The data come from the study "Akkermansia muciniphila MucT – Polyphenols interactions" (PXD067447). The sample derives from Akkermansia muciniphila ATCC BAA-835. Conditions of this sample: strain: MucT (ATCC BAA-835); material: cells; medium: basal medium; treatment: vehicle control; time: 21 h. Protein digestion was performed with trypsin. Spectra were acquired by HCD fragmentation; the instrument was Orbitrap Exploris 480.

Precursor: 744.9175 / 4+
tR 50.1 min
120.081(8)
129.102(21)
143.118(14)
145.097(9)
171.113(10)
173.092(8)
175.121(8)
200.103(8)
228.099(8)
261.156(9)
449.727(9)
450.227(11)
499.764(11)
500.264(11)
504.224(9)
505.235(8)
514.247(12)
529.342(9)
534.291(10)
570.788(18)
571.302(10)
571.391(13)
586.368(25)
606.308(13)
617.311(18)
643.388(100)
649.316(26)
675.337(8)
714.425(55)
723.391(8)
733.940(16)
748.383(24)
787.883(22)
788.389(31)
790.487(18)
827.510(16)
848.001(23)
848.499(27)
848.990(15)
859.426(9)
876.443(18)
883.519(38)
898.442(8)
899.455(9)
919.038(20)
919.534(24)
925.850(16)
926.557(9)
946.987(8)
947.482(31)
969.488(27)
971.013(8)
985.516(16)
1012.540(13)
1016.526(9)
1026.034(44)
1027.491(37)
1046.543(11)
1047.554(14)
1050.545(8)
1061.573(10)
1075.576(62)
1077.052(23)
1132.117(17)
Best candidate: TTLERCPPELAADLVDRGIVLAGGGALLR
How sure: 99%
PTMs: none
Theoretical neutral mass: 2975.6226 Da
Share of listed intensity explained: 54%
Precursor neutral mass: 2975.641 Da
Ions assigned: 175.12 -> y_1, 529.34 -> y_5, 586.37 -> y_6, 643.39 -> y_7, 714.43 -> y_8, 827.51 -> y_9, 733.94 -> y_15(2+), 790.49 -> y_16(2+), 848.00 -> y_17(2+), 883.52 -> y_18(2+), 919.04 -> y_19(2+), 898.44 -> b_8, 449.73 -> b_8(2+), 1027.49 -> b_9, 514.25 -> b_9(2+), 570.79 -> b_10(2+), 606.31 -> b_11(2+), 969.49 -> b_18(2+), 1026.03 -> b_19(2+), 1075.58 -> b_20(2+), 1132.12 -> b_21(2+), 450.23 -> b_8(2+) 13C, 848.50 -> y_17(2+) 13C, 919.53 -> y_19(2+) 13C
Likely co-fragmented peptide: GIPFMQIPTTVVAQVDSSVGGK (3+), giving 171.11 -> b_2, 261.16 -> y_3, 534.29 -> y_6, 649.32 -> y_7, 748.38 -> y_8, 876.44 -> y_9, 947.48 -> y_10, 985.52 -> b_9, 1046.54 -> y_11